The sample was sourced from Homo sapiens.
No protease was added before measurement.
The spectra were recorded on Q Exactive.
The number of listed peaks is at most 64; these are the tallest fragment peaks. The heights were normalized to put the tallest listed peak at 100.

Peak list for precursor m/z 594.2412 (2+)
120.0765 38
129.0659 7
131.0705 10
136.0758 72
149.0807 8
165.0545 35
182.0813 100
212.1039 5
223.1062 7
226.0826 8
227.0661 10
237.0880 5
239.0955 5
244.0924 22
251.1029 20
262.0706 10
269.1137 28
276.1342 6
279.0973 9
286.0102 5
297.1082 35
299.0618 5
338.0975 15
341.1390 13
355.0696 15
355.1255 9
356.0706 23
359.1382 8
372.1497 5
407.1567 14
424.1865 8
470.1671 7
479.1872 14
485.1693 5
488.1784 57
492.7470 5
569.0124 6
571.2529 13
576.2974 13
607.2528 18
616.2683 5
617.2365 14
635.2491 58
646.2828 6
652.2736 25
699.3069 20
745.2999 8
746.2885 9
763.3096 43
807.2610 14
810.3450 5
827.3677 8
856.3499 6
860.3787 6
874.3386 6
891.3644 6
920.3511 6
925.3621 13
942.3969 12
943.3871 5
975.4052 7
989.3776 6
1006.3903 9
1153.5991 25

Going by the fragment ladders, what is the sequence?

Given a precursor m/z of 594.2412 and a charge of 2+, the neutral mass equals 1186.468 Da.

y ions read from the C-terminal end; the starting point is water plus a proton (19.018):
y1 182.0813: +163.0635 = Y
y2 297.1082: +115.0269 = D
y(n) 943.3871: +646.2789 = an unread stretch
Interval from the last y ion to the full peptide (MH+): 244.09 = possibly D + E, or M(+15.99) + P

Here is the b series, read from the N-terminus and starting from a proton (1.007):
b(n) 359.1382: +358.1309 = an unread stretch
b(n) 488.1784: +129.0402 = E
b(n) 635.2491: +147.0707 = F
b(n) 763.3096: +128.0605 = Q
b(n) 891.3644: +128.0548 = Q
b(n) 1006.3903: +115.0259 = D
Subtracting water and the last b ion from MH+: 163.07 = Y

The complement of y 943.3871 lies 114.04 from b 359.1382: N

That gives [gap 244.09]NEFQQDY; these steps do not settle the rest.

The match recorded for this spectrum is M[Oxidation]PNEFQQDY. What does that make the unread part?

M[Oxidation]P accounts for the 244.09 gap (calc. 244.088).
Calculated mass 1186.460 Da; observed 1186.468 Da.

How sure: 99%
Assigned peaks: 136.0758 = immonium Y, 182.0813 = y1, 212.1039 = int(PN), 226.0826 = int(NE-H2O), 244.0924 = int(NE), 276.1342 = int(FQ), 279.0973 = y2-H2O, 297.1082 = y2, 359.1382 = b3, 372.1497 = int(QQD), 407.1567 = y3-H2O, 470.1671 = b4-H2O, 488.1784 = b4, 571.2529 = b5-CH4SO, 607.2528 = a5, 616.2683 = int(PNEFQ), 617.2365 = b5-H2O, 635.2491 = b5, 699.3069 = b6-CH4SO, 745.2999 = b6-H2O, 746.2885 = b6-NH3, 763.3096 = b6, 827.3677 = b7-CH4SO, 874.3386 = b7-NH3, 891.3644 = b7, 925.3621 = y7-H2O, 942.3969 = b8-CH4SO, 943.3871 = y7, 989.3776 = b8-NH3, 1006.3903 = b8